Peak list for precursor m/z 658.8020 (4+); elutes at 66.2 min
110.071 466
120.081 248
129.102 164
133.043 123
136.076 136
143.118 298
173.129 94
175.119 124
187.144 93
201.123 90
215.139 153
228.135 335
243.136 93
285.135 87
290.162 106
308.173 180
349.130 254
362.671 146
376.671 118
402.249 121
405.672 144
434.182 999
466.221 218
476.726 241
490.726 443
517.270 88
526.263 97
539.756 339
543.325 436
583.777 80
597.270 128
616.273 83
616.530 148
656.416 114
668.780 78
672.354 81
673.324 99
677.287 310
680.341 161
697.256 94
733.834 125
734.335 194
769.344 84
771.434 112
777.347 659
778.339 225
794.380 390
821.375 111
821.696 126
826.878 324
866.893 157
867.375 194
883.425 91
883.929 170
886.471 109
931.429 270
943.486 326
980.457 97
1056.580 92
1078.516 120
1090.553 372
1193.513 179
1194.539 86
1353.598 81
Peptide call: GIHFC(cam)HDLVSLC(cam)N(deam)FHNYDNLR
Chance of being right: 0.99
Lower-ranked matches: none found
Error: +1.6 ppm | Backbone bonds with an ion: 17 of 20 | Protein: Glutaminase kidney isoform, mitochondrial (Gls, D3Z7P3) | Residues: 519-539 | Organism: Mus musculus | Observed mass: 2631.179 Da | Residues the ladder does not order: G1-I2, F4-C5, N19-L20
Fragment assignments: 175.119 y1, 402.249 y3, 517.270 y4, 680.341 y5, 794.380 y6, 931.429 y7, 466.221 y7^2, 1078.516 y8, 539.756 y8^2, 1193.513 y9, 597.270 y9^2, 677.287 y10^2, 733.834 y11^2, 777.347 y12^2, 826.878 y13^2, 883.425 y14^2, 673.324 y16^3, 821.375 y19^3, 616.273 y19^4, 308.173 b3, 376.671 b6^2, 434.182 b7^2, 980.457 b8, 490.726 b8^2, 583.777 b10^2, 668.780 y10-NH3^2, 290.162 b3-H2O, 769.344 b13-NH3^2, 143.118 a2, 173.129 int(SL-CO), 201.123 int(SL), 228.135 int(NL), 285.135 int(HF), 110.071 imm. H, 120.081 imm. F, 133.043 imm. C(cam), 136.076 imm. Y, 616.530 y19^4 iso1, 734.335 y11^2 iso1, 883.929 y14^2 iso1

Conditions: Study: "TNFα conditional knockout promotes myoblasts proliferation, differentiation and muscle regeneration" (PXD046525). Species: Mus musculus. The sample: material: primary myoblasts; genotype: floxed control (Tnf flox); time: 2 days differentiation; extract: cytoplasmic protein fraction. The peptides result from digestion with trypsin. The instrument was Orbitrap Exploris 480, and the fragmentation method was HCD.